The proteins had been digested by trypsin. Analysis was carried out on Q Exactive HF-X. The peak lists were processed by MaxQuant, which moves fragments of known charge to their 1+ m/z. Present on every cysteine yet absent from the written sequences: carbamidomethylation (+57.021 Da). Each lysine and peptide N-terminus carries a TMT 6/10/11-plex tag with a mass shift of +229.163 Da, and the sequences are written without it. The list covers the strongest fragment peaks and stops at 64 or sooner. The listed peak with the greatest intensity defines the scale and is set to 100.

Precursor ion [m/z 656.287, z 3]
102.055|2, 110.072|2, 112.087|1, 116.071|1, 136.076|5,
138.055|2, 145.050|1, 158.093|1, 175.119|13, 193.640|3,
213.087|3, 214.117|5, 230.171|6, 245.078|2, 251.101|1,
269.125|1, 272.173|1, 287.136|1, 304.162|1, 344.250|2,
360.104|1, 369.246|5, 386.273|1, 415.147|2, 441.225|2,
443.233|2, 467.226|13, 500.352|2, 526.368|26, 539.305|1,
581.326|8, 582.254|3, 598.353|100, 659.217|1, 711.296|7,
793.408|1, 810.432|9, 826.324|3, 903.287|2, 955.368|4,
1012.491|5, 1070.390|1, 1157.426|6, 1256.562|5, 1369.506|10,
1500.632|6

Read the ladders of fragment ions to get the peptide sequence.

Precursor (3+) at m/z 656.287: neutral mass 1965.839 Da.

Beginning at water plus a proton (19.018), read the y ions from the C-terminus:
y1 175.119: +156.101 = R
y2 304.162: +129.043 = E
y3 467.226: +163.064 = Y
y4 582.254: +115.028 = D
y5 711.296: +129.042 = E
y6 826.324: +115.028 = D
y7 955.368: +129.044 = E
y8 1070.390: +115.022 = D
y9 1157.426: +87.036 = S
y11 1369.506: +212.080 = a gap, perhaps D + P
Final y -> MH+: 597.34 = a stretch of undetermined residues

Here is the b series, read from the N-terminus and starting from a proton (1.007):
b1 386.273: +385.266 = R with the terminal +229.16
b3 598.353: +212.080 = a gap, perhaps D + P
b5 810.432: +212.079 = a gap, perhaps D + P
b7 1012.491: +202.059 = a gap, perhaps A + M, or D + S
b9 1256.562: +244.071 = a gap, perhaps D + E, or M(+15.99) + P
b11 1500.632: +244.070 = a gap, perhaps D + E, or M(+15.99) + P
Going from the last b ion to the whole peptide (MH+ minus water): 448.20 = a stretch of undetermined residues

The steps fix R<212.080><212.079>SDEDEDYER, where a mass stands for residues that they leave open.

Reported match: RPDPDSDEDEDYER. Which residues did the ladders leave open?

- PD: calculated 212.080, observed 212.080
- PD: calculated 212.080, observed 212.079
Total: 1965.839 Da calculated, 1965.839 Da from the precursor.

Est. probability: 99%
Fragment annotation: 102.055 Imm-E; 112.087 Imm-R-NH3; 136.076 Imm-Y; 158.093 y1-NH3; 175.119 y1; 193.640 b1²⁺; 213.087 int PD; 230.171 whole tag; 245.078 int DE; 287.136 y2-NH3; 304.162 y2; 360.104 int DED; 386.273 b1; 415.147 int DPDS; 467.226 y3; 581.326 b3-NH3; 582.254 y4; 598.353 b3; 659.217 int PDSDED; 711.296 y5; 793.408 b5-NH3; 810.432 b5; 826.324 y6; 955.368 y7; 1012.491 b7; 1070.390 y8; 1157.426 y9; 1256.562 b9; 1369.506 y11; 1500.632 b11